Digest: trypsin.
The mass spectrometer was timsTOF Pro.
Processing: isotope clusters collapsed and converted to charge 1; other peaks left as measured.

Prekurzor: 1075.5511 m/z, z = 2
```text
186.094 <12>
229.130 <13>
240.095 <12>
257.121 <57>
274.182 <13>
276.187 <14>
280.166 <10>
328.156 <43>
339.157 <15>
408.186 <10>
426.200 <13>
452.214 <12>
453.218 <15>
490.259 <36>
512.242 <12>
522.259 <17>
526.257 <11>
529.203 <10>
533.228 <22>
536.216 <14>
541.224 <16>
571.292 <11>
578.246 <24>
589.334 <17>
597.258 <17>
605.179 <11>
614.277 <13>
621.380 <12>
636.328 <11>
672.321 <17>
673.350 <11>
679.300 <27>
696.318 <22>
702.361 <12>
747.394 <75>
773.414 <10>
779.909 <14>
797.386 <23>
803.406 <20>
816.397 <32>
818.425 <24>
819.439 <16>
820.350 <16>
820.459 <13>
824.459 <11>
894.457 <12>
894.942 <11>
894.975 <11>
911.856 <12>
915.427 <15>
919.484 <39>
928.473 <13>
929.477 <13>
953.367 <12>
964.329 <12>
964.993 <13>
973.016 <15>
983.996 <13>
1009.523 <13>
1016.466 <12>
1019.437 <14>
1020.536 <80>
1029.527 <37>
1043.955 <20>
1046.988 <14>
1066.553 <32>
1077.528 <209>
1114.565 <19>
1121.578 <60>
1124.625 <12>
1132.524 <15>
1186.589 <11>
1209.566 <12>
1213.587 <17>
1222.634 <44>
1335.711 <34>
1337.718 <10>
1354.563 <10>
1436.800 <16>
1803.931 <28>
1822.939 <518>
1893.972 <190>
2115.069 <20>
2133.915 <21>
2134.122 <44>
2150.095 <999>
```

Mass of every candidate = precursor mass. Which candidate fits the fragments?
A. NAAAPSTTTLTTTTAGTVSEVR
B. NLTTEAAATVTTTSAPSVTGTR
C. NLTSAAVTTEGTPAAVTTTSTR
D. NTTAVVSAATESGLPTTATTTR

A

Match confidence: 99%
Assigned peaks:
274.18 y2 +VR
490.26 y4 +SE
589.33 y5 +V
747.39 y7 +GT
818.43 y8 +A
919.48 y9 +T
1020.54 y10 +T
1121.58 y11 +T
1222.63 y12 +T
1335.71 y13 +L
1822.94 y18
1893.97 y19 +A
257.12 b3 +NAA
328.16 b4 +A
512.24 b6 +PS
928.47 b10
1029.53 b11 +T
673.35 y6-NH3
1009.52 y21-H2O²⁺
240.10 b3-NH3
408.19 b5-NH3
696.32 b8-H2O
797.39 b9-H2O
1213.59 b13-H2O
229.13 a3
1066.55 prec-H2O²⁺
2150.10 prec
929.48 b10 13C